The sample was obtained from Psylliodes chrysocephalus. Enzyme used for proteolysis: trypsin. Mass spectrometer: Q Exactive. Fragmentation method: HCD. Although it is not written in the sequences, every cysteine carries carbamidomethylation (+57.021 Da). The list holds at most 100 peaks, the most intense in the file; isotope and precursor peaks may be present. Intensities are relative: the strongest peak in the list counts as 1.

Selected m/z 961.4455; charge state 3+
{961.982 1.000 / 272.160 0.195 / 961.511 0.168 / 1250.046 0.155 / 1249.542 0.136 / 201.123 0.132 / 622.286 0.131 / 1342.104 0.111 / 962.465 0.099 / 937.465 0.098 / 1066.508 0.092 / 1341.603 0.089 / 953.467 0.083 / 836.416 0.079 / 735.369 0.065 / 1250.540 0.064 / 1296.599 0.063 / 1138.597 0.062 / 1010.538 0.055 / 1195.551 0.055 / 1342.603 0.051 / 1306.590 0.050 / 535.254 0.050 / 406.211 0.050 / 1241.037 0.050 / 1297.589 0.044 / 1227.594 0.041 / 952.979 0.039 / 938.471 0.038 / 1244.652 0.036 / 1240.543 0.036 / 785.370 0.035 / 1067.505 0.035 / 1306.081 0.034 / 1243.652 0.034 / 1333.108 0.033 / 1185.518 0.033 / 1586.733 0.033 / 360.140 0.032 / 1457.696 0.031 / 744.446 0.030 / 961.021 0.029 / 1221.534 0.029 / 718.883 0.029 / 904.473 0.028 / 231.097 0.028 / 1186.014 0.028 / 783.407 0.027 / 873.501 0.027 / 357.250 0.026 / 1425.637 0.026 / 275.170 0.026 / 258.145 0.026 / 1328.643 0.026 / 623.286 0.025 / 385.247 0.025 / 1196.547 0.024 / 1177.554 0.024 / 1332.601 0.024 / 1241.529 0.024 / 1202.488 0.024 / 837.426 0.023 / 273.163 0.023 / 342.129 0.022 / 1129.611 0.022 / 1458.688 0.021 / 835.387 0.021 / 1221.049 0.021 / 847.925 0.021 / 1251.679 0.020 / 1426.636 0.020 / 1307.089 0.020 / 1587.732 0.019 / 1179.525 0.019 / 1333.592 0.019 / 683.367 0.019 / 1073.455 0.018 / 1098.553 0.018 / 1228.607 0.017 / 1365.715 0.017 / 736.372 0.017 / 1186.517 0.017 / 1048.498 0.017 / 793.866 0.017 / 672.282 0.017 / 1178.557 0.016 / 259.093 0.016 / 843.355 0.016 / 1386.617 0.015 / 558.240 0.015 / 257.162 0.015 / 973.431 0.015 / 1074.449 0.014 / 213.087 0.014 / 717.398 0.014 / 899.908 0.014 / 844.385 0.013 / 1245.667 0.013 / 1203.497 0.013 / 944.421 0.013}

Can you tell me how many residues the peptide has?
It contains 26 residues.

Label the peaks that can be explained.
- y2 +QK, 275.170
- y3 +M, 406.211
- y4 +E, 535.254
- y5 +S, 622.286
- y6 +L, 735.369
- y7 +T, 836.416
- y8 +T, 937.465
- y9 +E, 1066.508
- y10 +E, 1195.551
- y11 +T, 1296.599
- y12 +E, 1425.637
- y20++, 1185.518
- y22++ +GA, 1249.542
- y23++ +I, 1306.081
- y24++ +A, 1341.603
- b2 +TV, 201.123
- b3 +A, 272.160
- b4 +I, 385.247
- b11, 1098.553
- b12 +E, 1227.594
- b13 +T, 1328.643
- b14 +E, 1457.696
- b15 +E, 1586.733
- b15++, 793.866
- b16++ +T, 844.385
- b18++ +EE, 973.431
- y2-H2O, 257.162
- y2-NH3, 258.145
- y9-H2O, 1048.498
- y22-H2O++, 1240.543
- y24-H2O++, 1332.601
- b16-H2O++, 835.387
- b17-H2O++, 899.908
- a4, 357.250
- internal ET-H2O, 213.087
- internal ET, 231.097
- internal EE, 259.093
- internal EET-H2O, 342.129
- internal EET, 360.140
- b3 13C, 273.163
- y5 13C, 623.286
- y6 13C, 736.372
- y7 13C, 837.426
- y8 13C, 938.471
- y9 13C, 1067.505
- y20++ 13C, 1186.014
- y20++ 13C2, 1186.517
- y10 13C, 1196.547
- b12 13C, 1228.607
- y22-H2O++ 13C, 1241.037
- y22-H2O++ 13C2, 1241.529
- y22++ 13C, 1250.046
- y22++ 13C2, 1250.540
- y23++ 13C, 1306.590
- y23++ 13C2, 1307.089
- y24-H2O++ 13C, 1333.108
- y24++ 13C, 1342.104
- y24++ 13C2, 1342.603
- y12 13C, 1426.636
- b14 13C, 1458.688
- b15 13C, 1587.732

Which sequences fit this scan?
TVAIGAGNREEETEETEETTLSEMQK
Match probability: 0.99

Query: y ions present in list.
y2, y3, y4, y5, y6, y7, y8, y9, y10, y11, y12, y20, y22, y23 and y24.

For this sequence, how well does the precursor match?
The calculated m/z equals 961.4451; accordingly, the error equals +0.4 ppm.

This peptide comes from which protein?
Uncharacterized protein (PSYICH_LOCUS9432, A0A9P0CXP6), residues 13 to 38.